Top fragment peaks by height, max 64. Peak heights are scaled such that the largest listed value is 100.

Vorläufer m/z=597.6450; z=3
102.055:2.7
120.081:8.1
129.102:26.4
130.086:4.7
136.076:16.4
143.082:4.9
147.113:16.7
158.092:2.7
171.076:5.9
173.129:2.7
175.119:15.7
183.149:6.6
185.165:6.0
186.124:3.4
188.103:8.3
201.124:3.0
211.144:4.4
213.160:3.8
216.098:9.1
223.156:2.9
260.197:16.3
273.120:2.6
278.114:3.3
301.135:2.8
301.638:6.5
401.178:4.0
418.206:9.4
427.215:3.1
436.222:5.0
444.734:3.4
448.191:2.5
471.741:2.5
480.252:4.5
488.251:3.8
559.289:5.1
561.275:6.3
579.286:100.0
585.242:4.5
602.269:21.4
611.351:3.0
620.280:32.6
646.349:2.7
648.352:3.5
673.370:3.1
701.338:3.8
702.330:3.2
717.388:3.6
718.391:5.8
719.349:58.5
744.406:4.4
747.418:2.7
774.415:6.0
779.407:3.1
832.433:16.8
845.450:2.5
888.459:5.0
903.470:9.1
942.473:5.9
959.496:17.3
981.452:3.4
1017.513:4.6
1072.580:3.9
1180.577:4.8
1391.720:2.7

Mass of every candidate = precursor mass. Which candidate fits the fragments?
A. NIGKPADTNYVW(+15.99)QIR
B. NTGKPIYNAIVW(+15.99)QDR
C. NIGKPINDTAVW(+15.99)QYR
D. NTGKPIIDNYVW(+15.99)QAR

The answer is B. Matched fragment ions of the b and y series: 2 for A, 17 for B, 1 for C and 5 for D.

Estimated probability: 99%
Annotated peaks: 175.119 y1, 418.206 y3, 620.280 y4, 719.349 y5, 832.433 y6, 903.470 y7, 1017.513 y8, 1180.577 y9, 216.098 b2, 273.120 b3, 611.351 b6, 774.415 b7, 888.459 b8, 444.734 b8²⁺, 959.496 b9, 480.252 b9²⁺, 1072.580 b10, 158.092 y1-NH3, 401.178 y3-NH3, 602.269 y4-H2O, 301.638 y4-H2O²⁺, 701.338 y5-H2O, 779.407 y13-H2O²⁺, 436.222 b8-NH3²⁺, 942.473 b9-NH3, 471.741 b9-NH3²⁺, 188.103 a2, 183.149 internal PI-CO, 185.165 internal IV-CO, 186.124 internal GK, 211.144 internal PI, 213.160 internal IV, 278.114 internal YN, 488.251 internal PIYN, 559.289 internal PIYNA, 136.076 immonium Y, 702.330 y5-H2O 13C